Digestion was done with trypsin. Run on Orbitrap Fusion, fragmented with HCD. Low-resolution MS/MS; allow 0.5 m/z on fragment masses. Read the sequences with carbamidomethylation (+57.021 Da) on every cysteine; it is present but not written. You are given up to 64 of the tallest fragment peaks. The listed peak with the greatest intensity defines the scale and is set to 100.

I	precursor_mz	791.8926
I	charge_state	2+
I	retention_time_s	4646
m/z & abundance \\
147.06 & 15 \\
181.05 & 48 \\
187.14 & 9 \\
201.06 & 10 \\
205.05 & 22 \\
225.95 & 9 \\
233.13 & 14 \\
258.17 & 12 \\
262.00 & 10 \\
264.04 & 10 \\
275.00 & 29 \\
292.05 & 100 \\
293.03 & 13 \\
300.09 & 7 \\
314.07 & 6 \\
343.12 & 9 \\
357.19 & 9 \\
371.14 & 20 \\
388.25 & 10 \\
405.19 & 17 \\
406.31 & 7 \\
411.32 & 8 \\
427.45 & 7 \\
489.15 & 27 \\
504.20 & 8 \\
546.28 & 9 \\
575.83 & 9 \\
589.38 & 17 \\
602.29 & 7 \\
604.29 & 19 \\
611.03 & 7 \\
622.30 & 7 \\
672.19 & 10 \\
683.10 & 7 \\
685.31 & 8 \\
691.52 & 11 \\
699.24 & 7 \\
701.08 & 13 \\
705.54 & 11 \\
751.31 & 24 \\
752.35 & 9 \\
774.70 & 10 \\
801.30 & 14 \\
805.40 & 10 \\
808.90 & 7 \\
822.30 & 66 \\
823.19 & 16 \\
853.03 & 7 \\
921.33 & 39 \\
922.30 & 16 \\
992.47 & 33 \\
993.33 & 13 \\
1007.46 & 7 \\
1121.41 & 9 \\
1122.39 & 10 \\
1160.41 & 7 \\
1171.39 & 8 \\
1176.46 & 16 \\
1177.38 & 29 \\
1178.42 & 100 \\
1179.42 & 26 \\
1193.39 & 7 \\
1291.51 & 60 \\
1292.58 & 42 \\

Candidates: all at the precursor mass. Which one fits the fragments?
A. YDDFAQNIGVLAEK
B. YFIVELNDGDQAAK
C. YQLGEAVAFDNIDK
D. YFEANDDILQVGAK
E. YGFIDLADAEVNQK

Choice C (YQLGEAVAFDNIDK).

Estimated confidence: 99%
Matched peaks:
* 147.06 = y1 +K
* 262.00 = y2 +D
* 489.15 = y4 +NI
* 604.29 = y5 +D
* 751.31 = y6 +F
* 822.30 = y7 +A
* 921.33 = y8 +V
* 992.47 = y9 +A
* 1121.41 = y10 +E
* 1178.42 = y11 +G
* 1291.51 = y12 +L
* 292.05 = b2 +YQ
* 405.19 = b3 +L
* 357.19 = y3-H2O
* 1160.41 = y11-H2O
* 275.00 = b2-NH3
* 388.25 = b3-NH3
* 264.04 = a2
* 752.35 = y6 M+1
* 823.19 = y7 M+1
* 922.30 = y8 M+1
* 993.33 = y9 M+1
* 1179.42 = y11 M+1
* 1292.58 = y12 M+1